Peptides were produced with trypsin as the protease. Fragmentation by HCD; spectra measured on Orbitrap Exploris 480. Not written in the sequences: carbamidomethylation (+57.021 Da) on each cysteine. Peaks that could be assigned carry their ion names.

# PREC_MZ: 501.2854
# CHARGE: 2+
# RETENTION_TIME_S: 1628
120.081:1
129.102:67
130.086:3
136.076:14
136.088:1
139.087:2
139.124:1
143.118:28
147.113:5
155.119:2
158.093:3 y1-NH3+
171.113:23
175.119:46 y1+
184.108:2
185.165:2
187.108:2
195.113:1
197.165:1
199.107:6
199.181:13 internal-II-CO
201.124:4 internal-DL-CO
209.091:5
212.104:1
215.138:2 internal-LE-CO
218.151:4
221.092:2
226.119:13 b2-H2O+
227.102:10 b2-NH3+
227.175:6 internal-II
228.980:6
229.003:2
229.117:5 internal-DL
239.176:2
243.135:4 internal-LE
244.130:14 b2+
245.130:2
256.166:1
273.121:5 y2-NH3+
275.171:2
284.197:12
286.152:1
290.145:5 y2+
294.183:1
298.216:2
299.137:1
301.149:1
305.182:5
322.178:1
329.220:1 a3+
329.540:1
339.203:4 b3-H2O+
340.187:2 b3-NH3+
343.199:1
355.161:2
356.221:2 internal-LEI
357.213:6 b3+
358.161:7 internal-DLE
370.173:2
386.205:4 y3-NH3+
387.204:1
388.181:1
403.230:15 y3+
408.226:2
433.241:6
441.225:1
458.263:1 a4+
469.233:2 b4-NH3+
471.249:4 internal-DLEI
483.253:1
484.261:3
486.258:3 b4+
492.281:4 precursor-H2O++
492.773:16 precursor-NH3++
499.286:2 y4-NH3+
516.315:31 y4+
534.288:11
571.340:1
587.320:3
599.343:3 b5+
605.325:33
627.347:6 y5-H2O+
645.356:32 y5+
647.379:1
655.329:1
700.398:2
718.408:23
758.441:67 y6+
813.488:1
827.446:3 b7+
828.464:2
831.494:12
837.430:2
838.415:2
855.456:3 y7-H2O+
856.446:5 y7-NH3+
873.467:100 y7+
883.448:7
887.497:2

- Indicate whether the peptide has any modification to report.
  None to report.

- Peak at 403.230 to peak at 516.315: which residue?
  The peaks are 113.085 apart, matching leucine or isoleucine (L/I) with residue mass 113.084.

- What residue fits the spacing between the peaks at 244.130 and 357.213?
  The gap comes to 113.083. The residue that fits is leucine or isoleucine (L/I), residue mass 113.084.

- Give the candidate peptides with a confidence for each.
  KDLEIIDR
Estimated confidence: 99%
Alternatives: -

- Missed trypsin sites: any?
  1 missed: after K1.